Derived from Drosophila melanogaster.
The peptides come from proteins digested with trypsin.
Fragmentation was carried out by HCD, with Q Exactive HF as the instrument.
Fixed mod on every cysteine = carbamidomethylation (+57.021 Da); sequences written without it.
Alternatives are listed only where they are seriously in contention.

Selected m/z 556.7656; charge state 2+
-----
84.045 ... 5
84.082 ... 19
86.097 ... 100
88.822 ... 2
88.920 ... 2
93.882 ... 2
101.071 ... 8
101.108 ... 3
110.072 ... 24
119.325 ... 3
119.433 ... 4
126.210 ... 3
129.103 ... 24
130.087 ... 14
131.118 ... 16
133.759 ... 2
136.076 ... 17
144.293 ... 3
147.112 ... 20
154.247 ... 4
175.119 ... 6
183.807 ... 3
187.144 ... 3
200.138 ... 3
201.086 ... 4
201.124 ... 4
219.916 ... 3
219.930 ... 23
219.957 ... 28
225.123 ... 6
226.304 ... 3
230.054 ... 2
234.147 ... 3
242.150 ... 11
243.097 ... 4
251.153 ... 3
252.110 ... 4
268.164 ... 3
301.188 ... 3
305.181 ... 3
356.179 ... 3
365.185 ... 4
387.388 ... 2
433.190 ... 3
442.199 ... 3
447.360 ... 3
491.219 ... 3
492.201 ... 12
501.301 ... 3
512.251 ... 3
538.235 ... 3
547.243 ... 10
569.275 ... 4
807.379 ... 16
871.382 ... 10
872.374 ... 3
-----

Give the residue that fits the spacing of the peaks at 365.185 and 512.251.
That is a gap of 147.066, so it matches phenylalanine (F) (residue mass 147.068).

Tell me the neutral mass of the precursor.
1111.517 Da, which is the difference m/z − 1.00728 multiplied by 2.

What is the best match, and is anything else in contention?
IQGNMGFAM(+15.99)K - 0.99

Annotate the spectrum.
86.097 immonium L/I; 129.103 y1-H2O; 147.112 y1; 84.082 immonium K-NH3; 807.379 y8-CH4SO; 130.087 y1-NH3; 242.150 b2; 871.382 y8; 101.071 immonium Q; 225.123 b2-NH3; 84.045 immonium Q-NH3; 569.275 y5; 365.185 y3; 301.188 y3-CH4SO; 512.251 y4; 101.108 immonium K

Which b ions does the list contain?
b2.

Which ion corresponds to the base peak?
Peak at m/z 86.097, assigned immonium L/I: the immonium ion of leucine or isoleucine.